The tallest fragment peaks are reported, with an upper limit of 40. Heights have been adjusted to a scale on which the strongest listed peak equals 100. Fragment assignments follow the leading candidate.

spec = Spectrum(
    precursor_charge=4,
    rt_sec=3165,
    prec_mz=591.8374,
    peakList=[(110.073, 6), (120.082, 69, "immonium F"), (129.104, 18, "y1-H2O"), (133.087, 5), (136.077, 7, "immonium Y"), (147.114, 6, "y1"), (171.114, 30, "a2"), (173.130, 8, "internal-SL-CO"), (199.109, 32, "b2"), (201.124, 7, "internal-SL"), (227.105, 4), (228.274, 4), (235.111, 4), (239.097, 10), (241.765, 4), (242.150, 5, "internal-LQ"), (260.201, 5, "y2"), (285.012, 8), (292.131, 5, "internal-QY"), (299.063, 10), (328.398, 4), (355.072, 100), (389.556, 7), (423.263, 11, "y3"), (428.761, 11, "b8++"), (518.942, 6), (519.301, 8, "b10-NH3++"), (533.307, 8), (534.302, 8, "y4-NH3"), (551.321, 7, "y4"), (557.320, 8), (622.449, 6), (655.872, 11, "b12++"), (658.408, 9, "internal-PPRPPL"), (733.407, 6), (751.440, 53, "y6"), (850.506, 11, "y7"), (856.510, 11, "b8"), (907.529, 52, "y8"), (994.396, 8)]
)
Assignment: TPPPRPPLPTQQFGVSLQYLK, probability 99%
Elemental formula: C111H174N28O29 | Theoretical neutral mass: 2363.3002 Da | Intensity explained: 65% | Backbone bonds with an ion: 10 of 20 | Protein match: Rho GTPase-activating protein 8 (ARHGAP8, P85298) | Location: 212-232 | Organism: Homo sapiens | Observed mass: 2363.320 Da | Order not fixed by the main ion series: T1-P2, P3-L8, P9-Q12, S16-L17

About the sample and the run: Taxon: Homo sapiens. Digestion: trypsin. The spectra were recorded with HCD fragmentation.